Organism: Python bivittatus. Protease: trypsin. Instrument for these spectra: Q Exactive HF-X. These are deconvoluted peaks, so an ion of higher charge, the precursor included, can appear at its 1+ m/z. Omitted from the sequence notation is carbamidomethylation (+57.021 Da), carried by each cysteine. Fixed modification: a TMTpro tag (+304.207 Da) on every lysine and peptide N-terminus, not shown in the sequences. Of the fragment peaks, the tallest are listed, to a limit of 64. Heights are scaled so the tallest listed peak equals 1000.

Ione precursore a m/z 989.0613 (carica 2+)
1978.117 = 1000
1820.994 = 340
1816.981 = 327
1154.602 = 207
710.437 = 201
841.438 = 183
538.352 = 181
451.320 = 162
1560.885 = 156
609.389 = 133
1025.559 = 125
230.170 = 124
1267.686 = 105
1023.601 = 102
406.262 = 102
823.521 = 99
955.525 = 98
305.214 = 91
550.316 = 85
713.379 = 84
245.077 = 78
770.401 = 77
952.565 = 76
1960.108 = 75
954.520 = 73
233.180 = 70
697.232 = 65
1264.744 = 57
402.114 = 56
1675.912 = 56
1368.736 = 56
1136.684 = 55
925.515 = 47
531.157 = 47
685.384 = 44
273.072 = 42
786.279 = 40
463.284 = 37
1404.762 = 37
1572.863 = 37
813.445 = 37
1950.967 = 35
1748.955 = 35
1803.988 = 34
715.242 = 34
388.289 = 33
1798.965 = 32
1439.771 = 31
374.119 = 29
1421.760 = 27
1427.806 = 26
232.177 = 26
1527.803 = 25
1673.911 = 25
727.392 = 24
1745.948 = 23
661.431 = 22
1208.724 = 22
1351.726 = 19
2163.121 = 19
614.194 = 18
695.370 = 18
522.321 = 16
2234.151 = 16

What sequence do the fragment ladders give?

Charge 2+ and m/z 989.0613 put the neutral mass of the precursor at 1976.108 Da.

In the y series, reading runs from the C-terminus and begins at water plus a proton (19.018):
y1 451.320: +432.302 = K(+304.21)
y2 538.352: +87.032 = S
y3 609.389: +71.037 = A
y4 710.437: +101.048 = T
y5 823.521: +113.084 = L/I
y6 952.565: +129.044 = E
y7 1023.601: +71.036 = A
y8 1136.684: +113.083 = L/I
y 1264.744: +128.060 = possibly Q, or A + G
y 1427.806: +163.062 = Y
Last y ion to whole peptide (MH+): 549.31 = possibly M + N, after taking off the terminal +304.21

b-ion series, N-terminus onward, starting at 1.007 (a proton):
b1 406.262: +405.255 = T with the terminal +304.21
b2 463.284: +57.022 = G
b3 550.316: +87.032 = S
b4 713.379: +163.063 = Y
b5 770.401: +57.022 = G
b6 841.438: +71.037 = A
b7 954.520: +113.082 = L/I
b8 1025.559: +71.039 = A
b9 1154.602: +129.043 = E
b10 1267.686: +113.084 = L/I
b11 1368.736: +101.050 = T
b12 1439.771: +71.035 = A
Delta mass, final b ion to full peptide (MH+ minus water): 519.33 = possibly K(+304.21) + S

The spectrum is assigned to TGSYGALAEITASK, calculated mass 1976.108 Da. The mass differences alone cannot distinguish L from I.

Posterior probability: 0.99
Fragment ions:
- 305.214: intact tag
- 406.262: b1
- 451.320: y1
- 463.284: b2
- 522.321: a3
- 538.352: y2
- 550.316: b3
- 609.389: y3
- 685.384: a4
- 695.370: b4-H2O
- 710.437: y4
- 713.379: b4
- 770.401: b5
- 813.445: a6
- 823.521: y5
- 841.438: b6
- 952.565: y6
- 954.520: b7
- 1023.601: y7
- 1025.559: b8
- 1136.684: y8
- 1154.602: b9
- 1264.744: y10
- 1267.686: b10
- 1368.736: b11
- 1421.760: b12-H2O
- 1427.806: y11
- 1439.771: b12